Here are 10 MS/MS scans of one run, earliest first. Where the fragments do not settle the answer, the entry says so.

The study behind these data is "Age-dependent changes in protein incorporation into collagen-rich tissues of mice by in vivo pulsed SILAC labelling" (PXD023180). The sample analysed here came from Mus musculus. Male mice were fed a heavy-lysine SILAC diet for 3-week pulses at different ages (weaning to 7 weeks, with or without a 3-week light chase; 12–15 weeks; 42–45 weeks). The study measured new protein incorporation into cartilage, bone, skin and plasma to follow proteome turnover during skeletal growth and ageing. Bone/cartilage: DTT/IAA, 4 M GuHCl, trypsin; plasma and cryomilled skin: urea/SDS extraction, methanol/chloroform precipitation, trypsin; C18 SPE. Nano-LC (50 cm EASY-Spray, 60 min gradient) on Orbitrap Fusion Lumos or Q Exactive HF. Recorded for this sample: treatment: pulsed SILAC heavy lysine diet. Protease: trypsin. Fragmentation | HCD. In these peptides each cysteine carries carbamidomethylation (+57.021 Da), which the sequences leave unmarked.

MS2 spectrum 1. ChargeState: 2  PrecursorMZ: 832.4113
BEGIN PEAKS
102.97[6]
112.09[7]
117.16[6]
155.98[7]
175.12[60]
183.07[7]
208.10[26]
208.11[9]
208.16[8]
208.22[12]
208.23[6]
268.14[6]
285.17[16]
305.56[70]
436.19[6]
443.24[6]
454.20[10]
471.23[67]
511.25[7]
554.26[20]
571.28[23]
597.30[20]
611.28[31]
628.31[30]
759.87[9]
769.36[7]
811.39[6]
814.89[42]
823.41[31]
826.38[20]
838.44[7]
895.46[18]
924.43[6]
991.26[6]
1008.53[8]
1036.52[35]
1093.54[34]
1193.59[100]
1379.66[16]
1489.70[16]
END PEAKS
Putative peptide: GARGEP[+15.9949]GGAGPIGPP[+15.9949]GER
Probability: 35%
Observed mass: 1662.808 Da
Annotation:
BEGIN PEAKS
102.97[6] none
112.09[7] R-NH3 immonium
117.16[6] none
155.98[7] none
175.12[60] y1
183.07[7] none
208.10[26] none
208.11[9] none
208.16[8] none
208.22[12] none
208.23[6] none
268.14[6] b3-NH3
285.17[16] b3
305.56[70] none
436.19[6] none
443.24[6] a5
454.20[10] b5-NH3
471.23[67] b5
511.25[7] none
554.26[20] y5-NH3
571.28[23] y5
597.30[20] y13^2+
611.28[31] y6-NH3
628.31[30] y6
759.87[9] y16-NH3^2+
769.36[7] b9
811.39[6] none
814.89[42] none
823.41[31] p-H2O^2+
826.38[20] b10
838.44[7] y8
895.46[18] y9
924.43[6] none
991.26[6] none
1008.53[8] a12
1036.52[35] b12
1093.54[34] b13
1193.59[100] y13
1379.66[16] y15
1489.70[16] b17
END PEAKS

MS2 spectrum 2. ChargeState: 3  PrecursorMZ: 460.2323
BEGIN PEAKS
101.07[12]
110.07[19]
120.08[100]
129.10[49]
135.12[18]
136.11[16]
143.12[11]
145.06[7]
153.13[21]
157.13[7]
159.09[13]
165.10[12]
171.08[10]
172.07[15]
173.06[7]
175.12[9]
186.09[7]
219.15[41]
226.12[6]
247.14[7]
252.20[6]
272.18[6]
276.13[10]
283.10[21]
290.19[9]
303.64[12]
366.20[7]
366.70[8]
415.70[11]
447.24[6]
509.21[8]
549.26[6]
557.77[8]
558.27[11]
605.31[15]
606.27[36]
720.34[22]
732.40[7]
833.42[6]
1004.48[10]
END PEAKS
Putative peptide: VFQGNLDNNSHK[+6.0201]
Probability: 99%
Species: Mus musculus | Observed mass: 1377.675 Da
Annotation:
BEGIN PEAKS
101.07[12] Q immonium
110.07[19] H immonium
120.08[100] F immonium
129.10[49] none
135.12[18] y1-H2O
136.11[16] y1-NH3
143.12[11] none
145.06[7] none
153.13[21] y1
157.13[7] none
159.09[13] none
165.10[12] none
171.08[10] none
172.07[15] int GN
173.06[7] none
175.12[9] none
186.09[7] int QG
219.15[41] a2
226.12[6] none
247.14[7] b2
252.20[6] none
272.18[6] y2-H2O
276.13[10] int FQ
283.10[21] none
290.19[9] y2
303.64[12] none
366.20[7] none
366.70[8] none
415.70[11] none
447.24[6] none
509.21[8] none
549.26[6] none
557.77[8] y10-H2O^2+
558.27[11] y10-NH3^2+
605.31[15] y5
606.27[36] none
720.34[22] y6
732.40[7] none
833.42[6] y7
1004.48[10] y9
END PEAKS

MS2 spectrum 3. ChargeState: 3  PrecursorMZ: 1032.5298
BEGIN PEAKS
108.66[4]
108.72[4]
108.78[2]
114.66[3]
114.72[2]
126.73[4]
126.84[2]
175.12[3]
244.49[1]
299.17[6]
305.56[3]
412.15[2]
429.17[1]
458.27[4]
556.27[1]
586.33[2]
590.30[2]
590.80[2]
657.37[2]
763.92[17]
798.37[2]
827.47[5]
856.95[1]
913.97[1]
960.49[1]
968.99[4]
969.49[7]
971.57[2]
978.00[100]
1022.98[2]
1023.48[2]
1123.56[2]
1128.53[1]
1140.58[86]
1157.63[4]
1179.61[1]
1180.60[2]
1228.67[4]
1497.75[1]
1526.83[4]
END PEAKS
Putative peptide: NLEQEIADLTEQIAENGKSIHELEKSR picked at isotope +1
Probability: 20%
Competing matches: GSP[+15.9949]GNIGHP[+15.9949]GSP[+15.9949]GLPGEKGDKGLPGLDGVPGVK [5%]; GSP[+15.9949]GNIGHP[+15.9949]GSPGLP[+15.9949]GEKGDKGLPGLDGVPGVK [5%]; GSP[+15.9949]GNIGHPGSP[+15.9949]GLP[+15.9949]GEKGDKGLPGLDGVPGVK [5%]
Observed mass: 3094.568 Da (M+1 peak)
Annotation (first sequence):
BEGIN PEAKS
108.66[4] none
108.72[4] none
108.78[2] none
114.66[3] none
114.72[2] none
126.73[4] none
126.84[2] none
175.12[3] y1
244.49[1] none
299.17[6] none
305.56[3] none
412.15[2] none
429.17[1] none
458.27[4] none
556.27[1] none
586.33[2] none
590.30[2] none
590.80[2] none
657.37[2] none
763.92[17] y13^2+
798.37[2] b7
827.47[5] none
856.95[1] none
913.97[1] none
960.49[1] none
968.99[4] none
969.49[7] none
971.57[2] none
978.00[100] none
1022.98[2] none
1023.48[2] none
1123.56[2] none
1128.53[1] none
1140.58[86] y20-NH3^2+
1157.63[4] none
1179.61[1] none
1180.60[2] none
1228.67[4] none
1497.75[1] b13
1526.83[4] y13
END PEAKS

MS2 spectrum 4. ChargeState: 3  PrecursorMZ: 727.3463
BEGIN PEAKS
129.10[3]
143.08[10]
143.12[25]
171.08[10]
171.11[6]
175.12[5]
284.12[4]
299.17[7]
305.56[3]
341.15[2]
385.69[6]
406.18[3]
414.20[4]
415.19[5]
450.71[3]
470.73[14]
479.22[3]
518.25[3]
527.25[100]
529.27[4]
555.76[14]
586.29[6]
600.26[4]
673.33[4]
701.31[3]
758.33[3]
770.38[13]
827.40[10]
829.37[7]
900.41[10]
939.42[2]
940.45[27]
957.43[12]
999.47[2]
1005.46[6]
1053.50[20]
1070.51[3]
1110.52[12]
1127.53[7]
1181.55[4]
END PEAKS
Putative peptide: GLP[+15.9949]GKDGETGAAGP[+15.9949]P[+15.9949]GPSGPAGER
Probability: 30%
Observed mass: 2179.017 Da
Annotation:
BEGIN PEAKS
129.10[3] none
143.08[10] int AA
143.12[25] a2
171.08[10] int P[+15.9949]G
171.11[6] b2
175.12[5] y1
284.12[4] int GP[+15.9949]P[+15.9949]
299.17[7] int P[+15.9949]GK
305.56[3] none
341.15[2] int GP[+15.9949]P[+15.9949]G
385.69[6] none
406.18[3] none
414.20[4] y9^2+
415.19[5] none
450.71[3] none
470.73[14] y10^2+
479.22[3] none
518.25[3] y11-H2O^2+
527.25[100] y11^2+
529.27[4] y5
555.76[14] y12^2+
586.29[6] y6
600.26[4] int P[+15.9949]GKDGE
673.33[4] y7
701.31[3] none
758.33[3] none
770.38[13] none
827.40[10] y9
829.37[7] none
900.41[10] none
939.42[2] none
940.45[27] y10
957.43[12] none
999.47[2] b11
1005.46[6] y22^2+
1053.50[20] y11
1070.51[3] b12
1110.52[12] y12
1127.53[7] b13
1181.55[4] y13
END PEAKS

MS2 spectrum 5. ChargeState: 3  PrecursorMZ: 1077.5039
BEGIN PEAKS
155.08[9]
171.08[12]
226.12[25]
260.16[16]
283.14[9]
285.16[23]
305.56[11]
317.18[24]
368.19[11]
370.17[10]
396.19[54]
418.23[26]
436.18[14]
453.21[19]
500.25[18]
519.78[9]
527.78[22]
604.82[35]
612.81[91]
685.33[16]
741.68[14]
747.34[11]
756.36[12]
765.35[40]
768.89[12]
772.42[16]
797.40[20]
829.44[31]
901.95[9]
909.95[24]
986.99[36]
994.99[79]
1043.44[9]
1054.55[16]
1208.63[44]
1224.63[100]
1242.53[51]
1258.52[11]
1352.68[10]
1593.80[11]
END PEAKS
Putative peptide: GDQGEAGQKGDAGAP[+15.9949]GPQGPSGAP[+15.9949]GPQGPTGVTGP[+15.9949]K
Probability: 35%
Observed mass: 3229.490 Da
Annotation:
BEGIN PEAKS
155.08[9] int GP
171.08[12] int P[+15.9949]G
226.12[25] int PQ
260.16[16] y2
283.14[9] int GPQ
285.16[23] none
305.56[11] none
317.18[24] y3
368.19[11] none
370.17[10] int QGPS
396.19[54] int P[+15.9949]GPQ
418.23[26] y4
436.18[14] none
453.21[19] int P[+15.9949]GPQG
500.25[18] none
519.78[9] none
527.78[22] y11^2+
604.82[35] none
612.81[91] y13^2+
685.33[16] none
741.68[14] none
747.34[11] none
756.36[12] none
765.35[40] none
768.89[12] y17^2+
772.42[16] y8
797.40[20] y18^2+
829.44[31] y9
901.95[9] none
909.95[24] y20^2+
986.99[36] none
994.99[79] y22^2+
1043.44[9] b11
1054.55[16] y11
1208.63[44] none
1224.63[100] y13
1242.53[51] b14
1258.52[11] none
1352.68[10] y15
1593.80[11] y18
END PEAKS

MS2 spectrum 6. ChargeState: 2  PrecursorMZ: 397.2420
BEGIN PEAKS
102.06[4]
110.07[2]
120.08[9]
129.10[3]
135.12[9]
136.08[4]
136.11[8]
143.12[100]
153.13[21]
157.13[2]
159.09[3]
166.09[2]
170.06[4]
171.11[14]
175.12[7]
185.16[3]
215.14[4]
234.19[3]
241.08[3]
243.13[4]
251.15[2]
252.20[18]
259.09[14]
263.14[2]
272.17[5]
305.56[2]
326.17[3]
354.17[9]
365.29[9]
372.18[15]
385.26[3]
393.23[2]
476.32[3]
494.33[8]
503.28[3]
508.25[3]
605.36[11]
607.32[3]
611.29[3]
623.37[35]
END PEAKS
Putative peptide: GLEELVK[+6.0201]
Probability: 99%
Species: Mus musculus | Observed mass: 792.469 Da
Annotation:
BEGIN PEAKS
102.06[4] E immonium
110.07[2] none
120.08[9] none
129.10[3] none
135.12[9] y1-H2O
136.08[4] none
136.11[8] y1-NH3
143.12[100] a2
153.13[21] y1
157.13[2] none
159.09[3] none
166.09[2] none
170.06[4] none
171.11[14] b2
175.12[7] none
185.16[3] none
215.14[4] int LE-CO
234.19[3] y2-H2O
241.08[3] int EE-H2O
243.13[4] int LE
251.15[2] none
252.20[18] y2
259.09[14] int EE
263.14[2] none
272.17[5] none
305.56[2] none
326.17[3] none
354.17[9] int LEE-H2O
365.29[9] y3
372.18[15] int LEE
385.26[3] none
393.23[2] none
476.32[3] y4-H2O
494.33[8] y4
503.28[3] none
508.25[3] none
605.36[11] y5-H2O
607.32[3] none
611.29[3] none
623.37[35] y5
END PEAKS

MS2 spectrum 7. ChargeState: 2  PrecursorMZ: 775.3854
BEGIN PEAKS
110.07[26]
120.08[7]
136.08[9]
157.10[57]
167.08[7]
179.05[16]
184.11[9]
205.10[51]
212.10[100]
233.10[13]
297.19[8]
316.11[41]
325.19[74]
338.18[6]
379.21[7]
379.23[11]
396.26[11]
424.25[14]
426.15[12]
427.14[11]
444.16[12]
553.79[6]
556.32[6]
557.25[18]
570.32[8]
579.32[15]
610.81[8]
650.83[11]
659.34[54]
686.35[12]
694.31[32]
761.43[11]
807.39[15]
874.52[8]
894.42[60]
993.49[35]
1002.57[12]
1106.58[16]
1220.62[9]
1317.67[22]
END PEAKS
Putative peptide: TMPNLVSLHLQHC
Probability: 99%
Species: Mus musculus | Observed mass: 1548.756 Da
Annotation:
BEGIN PEAKS
110.07[26] H immonium
120.08[7] none
136.08[9] none
157.10[57] none
167.08[7] none
179.05[16] y1
184.11[9] int PN-CO
205.10[51] a2
212.10[100] int PN
233.10[13] b2
297.19[8] none
316.11[41] y2
325.19[74] int PNL
338.18[6] int SLH
379.21[7] int HLQ
379.23[11] none
396.26[11] none
424.25[14] int PNLV
426.15[12] y3-H2O
427.14[11] y3-NH3
444.16[12] y3
553.79[6] none
556.32[6] none
557.25[18] y4
570.32[8] none
579.32[15] none
610.81[8] y10^2+
650.83[11] y11-NH3^2+
659.34[54] y11^2+
686.35[12] none
694.31[32] y5
761.43[11] none
807.39[15] y6
874.52[8] none
894.42[60] y7
993.49[35] none
1002.57[12] none
1106.58[16] none
1220.62[9] y10
1317.67[22] y11
END PEAKS

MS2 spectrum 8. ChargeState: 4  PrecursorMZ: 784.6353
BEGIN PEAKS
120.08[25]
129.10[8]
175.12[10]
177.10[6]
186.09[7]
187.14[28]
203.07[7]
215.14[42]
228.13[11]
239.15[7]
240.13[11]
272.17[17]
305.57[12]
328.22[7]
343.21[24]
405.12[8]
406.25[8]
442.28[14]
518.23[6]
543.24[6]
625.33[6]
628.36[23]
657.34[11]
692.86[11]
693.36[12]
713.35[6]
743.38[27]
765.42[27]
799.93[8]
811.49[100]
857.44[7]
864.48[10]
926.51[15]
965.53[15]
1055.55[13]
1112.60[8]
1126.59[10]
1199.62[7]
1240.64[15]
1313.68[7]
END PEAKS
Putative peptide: QKTGLDSPTGFDSSDITANSFTVHWVAPR picked at isotope +1
Probability: 90%
Species: Mus musculus | Observed mass: 3134.512 Da (M+1 peak)
Annotation:
BEGIN PEAKS
120.08[25] b2-H2O^2+
129.10[8] none
175.12[10] y1
177.10[6] none
186.09[7] int AN
187.14[28] int IT-CO
203.07[7] int DS
215.14[42] int IT
228.13[11] none
239.15[7] b2-H2O
240.13[11] b2-NH3
272.17[17] y2
305.57[12] none
328.22[7] none
343.21[24] y3
405.12[8] int DSSD
406.25[8] none
442.28[14] y4
518.23[6] int PTGFD
543.24[6] none
625.33[6] b6-H2O
628.36[23] y5
657.34[11] y11^2+
692.86[11] y12^2+
693.36[12] y12^2+ iso1
713.35[6] b7-NH3
743.38[27] y13^2+
765.42[27] y6
799.93[8] y14^2+
811.49[100] none
857.44[7] y15^2+
864.48[10] y7
926.51[15] none
965.53[15] y8
1055.55[13] none
1112.60[8] y9
1126.59[10] none
1199.62[7] y10
1240.64[15] none
1313.68[7] y11
END PEAKS

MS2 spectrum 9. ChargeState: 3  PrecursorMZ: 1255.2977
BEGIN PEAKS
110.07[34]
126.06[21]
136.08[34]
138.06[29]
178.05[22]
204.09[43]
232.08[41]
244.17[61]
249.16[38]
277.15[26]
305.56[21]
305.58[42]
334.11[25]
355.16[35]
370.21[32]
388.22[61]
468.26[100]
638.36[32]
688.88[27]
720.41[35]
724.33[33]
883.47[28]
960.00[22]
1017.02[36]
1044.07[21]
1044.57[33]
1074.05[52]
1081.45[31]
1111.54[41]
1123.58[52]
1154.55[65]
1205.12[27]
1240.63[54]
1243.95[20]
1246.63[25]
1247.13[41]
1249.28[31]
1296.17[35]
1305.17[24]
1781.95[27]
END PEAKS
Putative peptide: RVPDGLPSALEQLYLEHNNVYTVPDSYFRGSPK picked at isotope +2
Probability: 90%
Species: Mus musculus | Observed mass: 3762.871 Da (M+2 peak)
Annotation:
BEGIN PEAKS
110.07[34] H immonium
126.06[21] none
136.08[34] Y immonium
138.06[29] none
178.05[22] none
204.09[43] none
232.08[41] none
244.17[61] y2
249.16[38] int LY-CO
277.15[26] int LY
305.56[21] none
305.58[42] none
334.11[25] none
355.16[35] none
370.21[32] y4-H2O
388.22[61] y4
468.26[100] b4
638.36[32] b6
688.88[27] b13^2+
720.41[35] none
724.33[33] none
883.47[28] none
960.00[22] b17^2+
1017.02[36] b18^2+
1044.07[21] none
1044.57[33] none
1074.05[52] b19^2+
1081.45[31] none
1111.54[41] none
1123.58[52] b20^2+
1154.55[65] none
1205.12[27] b21^2+
1240.63[54] none
1243.95[20] none
1246.63[25] none
1247.13[41] b22-NH3^2+
1249.28[31] none
1296.17[35] b23-H2O^2+
1305.17[24] b23^2+
1781.95[27] b16
END PEAKS

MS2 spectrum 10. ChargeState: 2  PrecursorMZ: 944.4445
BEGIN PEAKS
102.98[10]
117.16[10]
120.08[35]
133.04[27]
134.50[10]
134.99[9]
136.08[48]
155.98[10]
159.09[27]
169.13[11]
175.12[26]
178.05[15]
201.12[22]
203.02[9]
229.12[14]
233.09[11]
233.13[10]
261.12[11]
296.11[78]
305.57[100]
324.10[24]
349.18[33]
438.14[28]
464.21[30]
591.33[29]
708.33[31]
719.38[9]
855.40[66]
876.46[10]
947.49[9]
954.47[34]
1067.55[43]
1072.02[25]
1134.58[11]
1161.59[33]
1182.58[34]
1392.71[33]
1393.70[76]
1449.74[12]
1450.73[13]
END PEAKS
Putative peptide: CYNGPLDLVFMIDSSR picked at isotope +1
Probability: 99%
Species: Mus musculus | Observed mass: 1886.874 Da (M+1 peak)
Annotation:
BEGIN PEAKS
102.98[10] none
117.16[10] none
120.08[35] F immonium
133.04[27] a1
134.50[10] none
134.99[9] none
136.08[48] Y immonium
155.98[10] none
159.09[27] none
169.13[11] none
175.12[26] y1
178.05[15] none
201.12[22] int LD-CO
203.02[9] none
229.12[14] int LD
233.09[11] none
233.13[10] none
261.12[11] none
296.11[78] a2
305.57[100] none
324.10[24] b2
349.18[33] y3
438.14[28] b3
464.21[30] y4
591.33[29] none
708.33[31] y6
719.38[9] none
855.40[66] y7
876.46[10] none
947.49[9] none
954.47[34] y8
1067.55[43] y9
1072.02[25] none
1134.58[11] none
1161.59[33] none
1182.58[34] y10
1392.71[33] y12
1393.70[76] y12 iso1
1449.74[12] y13
1450.73[13] y13 iso1
END PEAKS